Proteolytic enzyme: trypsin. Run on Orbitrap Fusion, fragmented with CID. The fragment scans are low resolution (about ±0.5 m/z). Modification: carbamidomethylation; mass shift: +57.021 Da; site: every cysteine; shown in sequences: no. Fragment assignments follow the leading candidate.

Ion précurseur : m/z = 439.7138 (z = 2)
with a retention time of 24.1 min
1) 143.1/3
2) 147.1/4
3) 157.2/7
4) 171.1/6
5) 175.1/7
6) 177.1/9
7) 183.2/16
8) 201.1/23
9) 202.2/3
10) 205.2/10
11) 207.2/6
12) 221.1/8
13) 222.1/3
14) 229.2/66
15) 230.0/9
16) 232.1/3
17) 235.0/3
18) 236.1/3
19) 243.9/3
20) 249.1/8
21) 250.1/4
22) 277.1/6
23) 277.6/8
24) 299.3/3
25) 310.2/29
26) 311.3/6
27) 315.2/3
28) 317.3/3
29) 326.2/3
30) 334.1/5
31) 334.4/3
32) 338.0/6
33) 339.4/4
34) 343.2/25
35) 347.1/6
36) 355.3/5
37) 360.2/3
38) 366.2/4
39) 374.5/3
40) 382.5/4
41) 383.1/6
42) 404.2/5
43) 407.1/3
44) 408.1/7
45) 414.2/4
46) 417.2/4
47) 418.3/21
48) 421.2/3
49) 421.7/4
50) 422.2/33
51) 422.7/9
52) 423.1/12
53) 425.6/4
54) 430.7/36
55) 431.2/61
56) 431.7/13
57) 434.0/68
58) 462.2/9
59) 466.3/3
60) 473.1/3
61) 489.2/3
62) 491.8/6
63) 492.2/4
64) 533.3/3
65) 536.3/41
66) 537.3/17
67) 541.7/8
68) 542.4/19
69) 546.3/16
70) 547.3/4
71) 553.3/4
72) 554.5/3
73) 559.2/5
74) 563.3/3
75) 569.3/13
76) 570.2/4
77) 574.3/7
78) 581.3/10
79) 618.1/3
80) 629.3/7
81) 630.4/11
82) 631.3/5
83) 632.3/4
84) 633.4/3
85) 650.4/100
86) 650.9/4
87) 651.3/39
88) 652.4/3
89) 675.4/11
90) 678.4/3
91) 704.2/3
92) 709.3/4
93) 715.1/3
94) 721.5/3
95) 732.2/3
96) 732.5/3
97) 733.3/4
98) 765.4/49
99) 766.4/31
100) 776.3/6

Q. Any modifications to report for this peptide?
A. The answer is no.

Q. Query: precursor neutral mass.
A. By the relation M = (m/z − 1.00728) × 2, M is 877.413 Da.

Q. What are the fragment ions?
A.
- 650.4: y5
- 229.2: b2
- 765.4: y6
- 536.3: y4
- 430.7: precursor-H2O^2+
- 422.2: y3-NH3 or b4-H2O
- 766.4: y6 13C
- 310.2: y2
- 343.2: b3
- 201.1: a2
- 537.3: y4 13C
- 569.3: b5
- 570.2: b5 13C
- 147.1: y1
- 421.2: y3-H2O
- 326.2: b3-NH3
- 315.2: a3

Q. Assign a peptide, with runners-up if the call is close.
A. IDNPEYK
Certainty: good

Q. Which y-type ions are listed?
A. y1, y2, y4, y5 and y6.

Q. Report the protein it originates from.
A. Calnexin (AB1Y20_007633, A0AB34IVY3), residues 355 to 361.

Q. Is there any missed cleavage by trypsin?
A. It has none.